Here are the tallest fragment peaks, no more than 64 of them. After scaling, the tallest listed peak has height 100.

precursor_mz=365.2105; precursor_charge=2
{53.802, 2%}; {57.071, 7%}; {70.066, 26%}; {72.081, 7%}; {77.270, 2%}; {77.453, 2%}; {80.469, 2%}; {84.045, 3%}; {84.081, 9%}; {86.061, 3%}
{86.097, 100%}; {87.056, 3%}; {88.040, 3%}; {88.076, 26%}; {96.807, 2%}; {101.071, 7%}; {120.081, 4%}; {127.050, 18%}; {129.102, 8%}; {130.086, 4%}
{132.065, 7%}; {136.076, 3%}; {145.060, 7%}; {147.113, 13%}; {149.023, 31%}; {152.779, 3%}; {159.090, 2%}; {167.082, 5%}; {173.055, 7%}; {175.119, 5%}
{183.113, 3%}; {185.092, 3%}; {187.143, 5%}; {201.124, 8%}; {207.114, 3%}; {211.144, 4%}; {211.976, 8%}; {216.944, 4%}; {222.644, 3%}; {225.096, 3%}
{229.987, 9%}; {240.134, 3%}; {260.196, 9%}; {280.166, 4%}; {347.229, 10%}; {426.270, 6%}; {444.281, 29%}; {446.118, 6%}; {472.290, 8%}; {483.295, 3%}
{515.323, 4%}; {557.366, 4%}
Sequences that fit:
1) GDLPSLK (confidence 0.75)
2) VDAPSLK (confidence 0.20)
Ions assigned (best match): [(70.066, "Imm-P"), (84.081, "Imm-K-NH3"), (86.097, "Imm-L/I"), (88.040, "Imm-D"), (129.102, "y1-H2O"), (130.086, "y1-NH3"), (145.060, "a2"), (147.113, "y1"), (167.082, "int. PS-H2O"), (173.055, "b2"), (183.113, "int. SL-H2O"), (185.092, "int. PS"), (201.124, "int. SL"), (211.144, "int. LP"), (222.644, "y4^2"), (260.196, "y2"), (347.229, "y3"), (426.270, "y4-H2O"), (444.281, "y4"), (557.366, "y5")]

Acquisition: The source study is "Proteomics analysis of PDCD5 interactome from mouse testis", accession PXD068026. Sampled organism(s): Mus musculus. The protein sample was treated with trypsin for digestion. The mass spectrometer used for acquisition was Q Exactive Plus. Peaks come from MaxQuant's processed lists, in which most multiply charged fragments are given as 1+.